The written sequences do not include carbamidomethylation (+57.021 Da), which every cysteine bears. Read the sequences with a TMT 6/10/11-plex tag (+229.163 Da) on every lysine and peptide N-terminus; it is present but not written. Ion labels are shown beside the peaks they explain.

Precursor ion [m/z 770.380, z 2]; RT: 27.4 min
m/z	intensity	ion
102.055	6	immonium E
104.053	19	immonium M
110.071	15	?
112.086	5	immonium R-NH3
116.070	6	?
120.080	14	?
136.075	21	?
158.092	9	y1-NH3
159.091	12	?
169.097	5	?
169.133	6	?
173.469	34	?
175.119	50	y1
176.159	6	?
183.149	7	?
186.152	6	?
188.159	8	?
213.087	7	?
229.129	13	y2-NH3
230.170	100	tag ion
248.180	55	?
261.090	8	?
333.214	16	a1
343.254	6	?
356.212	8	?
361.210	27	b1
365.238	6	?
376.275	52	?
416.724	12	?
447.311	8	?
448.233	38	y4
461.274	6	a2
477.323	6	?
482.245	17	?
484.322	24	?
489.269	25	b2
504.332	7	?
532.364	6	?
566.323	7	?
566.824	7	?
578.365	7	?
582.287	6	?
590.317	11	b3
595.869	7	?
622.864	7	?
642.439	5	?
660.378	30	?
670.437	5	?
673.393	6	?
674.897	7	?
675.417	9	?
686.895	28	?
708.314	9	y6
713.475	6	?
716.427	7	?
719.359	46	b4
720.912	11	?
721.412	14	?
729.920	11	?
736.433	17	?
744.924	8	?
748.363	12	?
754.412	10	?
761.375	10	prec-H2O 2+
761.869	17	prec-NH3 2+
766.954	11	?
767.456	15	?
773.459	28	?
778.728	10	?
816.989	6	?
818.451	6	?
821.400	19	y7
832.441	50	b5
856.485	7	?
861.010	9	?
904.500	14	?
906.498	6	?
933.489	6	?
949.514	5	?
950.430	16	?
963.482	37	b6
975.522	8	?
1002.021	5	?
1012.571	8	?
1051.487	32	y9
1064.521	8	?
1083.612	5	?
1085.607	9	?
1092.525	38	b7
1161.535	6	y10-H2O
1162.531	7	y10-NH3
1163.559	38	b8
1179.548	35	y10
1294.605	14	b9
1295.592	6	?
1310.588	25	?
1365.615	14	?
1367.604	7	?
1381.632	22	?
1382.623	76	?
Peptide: MQTELMEAMAR (0.99)
Chemical formula: C60[13C]4H111N16[15N]O20S3
Calculated monoisotopic mass: 1538.7458 Da
Intensity explained: 43%
Backbone bonds with an ion: 10 of 10

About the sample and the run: Sample organism: Thermochaetoides thermophila. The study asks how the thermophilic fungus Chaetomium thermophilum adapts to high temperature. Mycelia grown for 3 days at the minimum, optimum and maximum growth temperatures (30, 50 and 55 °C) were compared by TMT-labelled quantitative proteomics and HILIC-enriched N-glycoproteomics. Sample details: strain: CGMCC 3.17990; material: mycelium; medium: CCM medium; time: 3 days growth; temperature: 30, 50 and 55 °C mixed in one TMT set; fraction: 1. Enzymatic digestion was performed using trypsin. MS instrument: Q Exactive Plus | fragmentation: HCD.